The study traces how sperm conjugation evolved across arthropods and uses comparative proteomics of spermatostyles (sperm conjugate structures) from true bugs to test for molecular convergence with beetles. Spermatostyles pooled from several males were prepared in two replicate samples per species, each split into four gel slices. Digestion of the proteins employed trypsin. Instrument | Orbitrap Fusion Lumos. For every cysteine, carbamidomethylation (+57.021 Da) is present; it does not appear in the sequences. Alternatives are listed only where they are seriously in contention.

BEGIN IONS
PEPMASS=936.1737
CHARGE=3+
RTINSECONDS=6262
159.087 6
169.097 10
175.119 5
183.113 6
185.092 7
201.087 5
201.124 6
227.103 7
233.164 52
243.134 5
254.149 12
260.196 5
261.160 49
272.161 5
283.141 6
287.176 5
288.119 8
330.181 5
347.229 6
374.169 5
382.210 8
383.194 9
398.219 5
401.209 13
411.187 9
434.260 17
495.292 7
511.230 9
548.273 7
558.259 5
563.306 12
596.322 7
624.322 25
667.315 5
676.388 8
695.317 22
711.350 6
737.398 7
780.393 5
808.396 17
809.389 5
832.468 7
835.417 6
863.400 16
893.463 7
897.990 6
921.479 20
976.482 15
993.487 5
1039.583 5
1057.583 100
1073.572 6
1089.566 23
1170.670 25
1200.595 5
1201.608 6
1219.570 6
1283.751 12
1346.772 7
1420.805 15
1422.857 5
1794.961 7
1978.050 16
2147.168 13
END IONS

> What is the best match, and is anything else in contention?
{"LFISAEPAPSPEFHIIPQGVLESSIK": 0.99}

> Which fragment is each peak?
mz,ion
169.10,int. PA
183.11,int. IS-H2O
185.09,int. PS
201.09,int. AE
201.12,int. IS
227.10,int. EP
233.16,a2
243.13,int. LE
254.15,int. ISA-H2O
260.20,y2
261.16,b2
272.16,int. ISA
283.14,int. PQG
288.12,int. SAE
330.18,y6-NH3^2
347.23,y3
374.17,int. PEF
382.21,int. PQGV
398.22,int. FHI
411.19,int. PSPE
434.26,y4
495.29,int. PQGVL
511.23,int. PEFH
563.31,y5
676.39,y6
695.32,int. PSPEFH
737.40,int. PEFHII
832.47,y8
1039.58,y10-H2O
1057.58,y10
1073.57,y20^2
1170.67,y11
1283.75,y12
1420.81,y13
1978.05,y18

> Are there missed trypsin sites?
There are none.

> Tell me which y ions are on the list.
y2, y3, y4, y5, y6, y8, y10, y11, y12, y13, y18 and y20.